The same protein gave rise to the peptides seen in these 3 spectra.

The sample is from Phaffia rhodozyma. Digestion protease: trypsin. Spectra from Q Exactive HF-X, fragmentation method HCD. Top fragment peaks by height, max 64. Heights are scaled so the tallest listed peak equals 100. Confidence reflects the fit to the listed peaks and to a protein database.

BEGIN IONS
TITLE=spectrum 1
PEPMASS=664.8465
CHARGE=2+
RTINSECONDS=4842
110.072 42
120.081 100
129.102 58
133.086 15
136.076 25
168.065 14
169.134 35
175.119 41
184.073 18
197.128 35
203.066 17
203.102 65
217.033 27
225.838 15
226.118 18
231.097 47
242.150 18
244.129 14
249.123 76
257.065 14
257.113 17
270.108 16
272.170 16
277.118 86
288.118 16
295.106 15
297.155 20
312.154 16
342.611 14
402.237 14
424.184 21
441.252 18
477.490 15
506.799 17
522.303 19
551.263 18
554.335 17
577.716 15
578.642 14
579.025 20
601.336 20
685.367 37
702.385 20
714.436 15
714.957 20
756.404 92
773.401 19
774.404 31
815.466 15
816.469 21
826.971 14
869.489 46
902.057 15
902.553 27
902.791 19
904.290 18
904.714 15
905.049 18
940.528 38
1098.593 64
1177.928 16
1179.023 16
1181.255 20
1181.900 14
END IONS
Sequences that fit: {"TEGTAIAYYLAR": "high, 99%"}
Assignments: 175.119 y_1 +R; 522.303 y_4 +YLA; 685.367 y_5 +Y; 756.404 y_6 +A; 869.489 y_7 +I; 940.528 y_8 +A; 1098.593 y_10 +GT; 231.097 b_2 +TE; 288.118 b_3 +G; 270.108 b_3-H2O; 203.102 a_2; 136.076 imm. Y

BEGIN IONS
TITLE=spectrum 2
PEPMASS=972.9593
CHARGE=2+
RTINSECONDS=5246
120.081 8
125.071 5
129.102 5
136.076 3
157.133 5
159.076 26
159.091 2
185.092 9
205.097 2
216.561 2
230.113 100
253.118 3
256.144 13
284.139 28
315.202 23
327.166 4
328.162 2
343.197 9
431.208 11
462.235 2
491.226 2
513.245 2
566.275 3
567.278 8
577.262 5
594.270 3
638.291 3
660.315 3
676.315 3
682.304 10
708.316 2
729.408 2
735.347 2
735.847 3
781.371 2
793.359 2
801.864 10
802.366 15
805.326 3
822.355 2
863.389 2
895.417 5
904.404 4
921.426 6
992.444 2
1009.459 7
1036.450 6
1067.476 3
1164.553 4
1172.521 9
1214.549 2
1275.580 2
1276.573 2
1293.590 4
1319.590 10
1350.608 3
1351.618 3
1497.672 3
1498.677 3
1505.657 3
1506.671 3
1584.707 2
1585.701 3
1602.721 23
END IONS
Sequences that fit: {"TGAIPWFYNNVDKEGFS": "high, 99%"}
Assignments: 253.118 y_2 +FS; 567.278 y_5 +KEG; 682.304 y_6 +D; 781.371 y_7 +V; 895.417 y_8 +N; 1009.459 y_9 +N; 1172.521 y_10 +Y; 1319.590 y_11 +F; 1505.657 y_12 +W; 1602.721 y_13 +P; 801.864 y_13++; 159.076 b_2 +TG; 230.113 b_3 +A; 343.197 b_4 +I; 1164.553 b_10; 1584.707 y_13-H2O; 1585.701 y_13-NH3; 315.202 a_4; 205.097 int GF; 256.144 int PW-CO; 284.139 int PW; 328.162 int NNV; 431.208 int PWF; 462.235 int KEGF; 491.226 int YNNV; 594.270 int PWFY; 708.316 int PWFYN; 822.355 int PWFYNN; 120.081 imm. F; 136.076 imm. Y; 159.091 imm. W; 802.366 y_13++ 13C; 1506.671 y_12 13C

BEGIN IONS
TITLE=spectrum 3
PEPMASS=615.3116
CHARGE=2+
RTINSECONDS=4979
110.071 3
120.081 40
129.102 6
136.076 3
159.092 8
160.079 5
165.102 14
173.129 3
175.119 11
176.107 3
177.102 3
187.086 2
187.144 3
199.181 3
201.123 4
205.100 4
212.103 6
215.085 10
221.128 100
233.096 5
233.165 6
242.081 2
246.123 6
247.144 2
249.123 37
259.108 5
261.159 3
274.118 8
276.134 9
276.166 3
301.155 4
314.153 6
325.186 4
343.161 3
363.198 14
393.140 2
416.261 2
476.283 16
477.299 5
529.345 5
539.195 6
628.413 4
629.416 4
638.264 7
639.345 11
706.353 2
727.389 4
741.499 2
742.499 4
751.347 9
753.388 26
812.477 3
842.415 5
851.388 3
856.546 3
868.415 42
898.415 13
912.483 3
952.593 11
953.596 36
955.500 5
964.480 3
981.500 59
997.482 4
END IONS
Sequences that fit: {"TFLDNYLSTR": "high, 99%"}
Assignments: 175.119 y_1 +R; 276.166 y_2 +T; 363.198 y_3 +S; 476.283 y_4 +L; 639.345 y_5 +Y; 753.388 y_6 +N; 868.415 y_7 +D; 981.500 y_8 +L; 249.123 b_2 +TF; 851.388 y_7-NH3; 964.480 y_8-NH3; 221.128 a_2; 173.129 int LS-CO; 201.123 int LS; 233.165 int FL-CO; 261.159 int FL; 343.161 int LDN; 393.140 int DNY; 120.081 imm. F; 136.076 imm. Y

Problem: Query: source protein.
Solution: Translation elongation factor EF-1 gamma (A0A0F7SRQ0).

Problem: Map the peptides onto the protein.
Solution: TEGTAIAYYLAR (65-76), TFLDNYLSTR (139-148), TGAIPWFYNNVDKEGFS (286-302).

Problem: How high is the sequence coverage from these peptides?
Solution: Covered: 39 of 415 residues = 9%.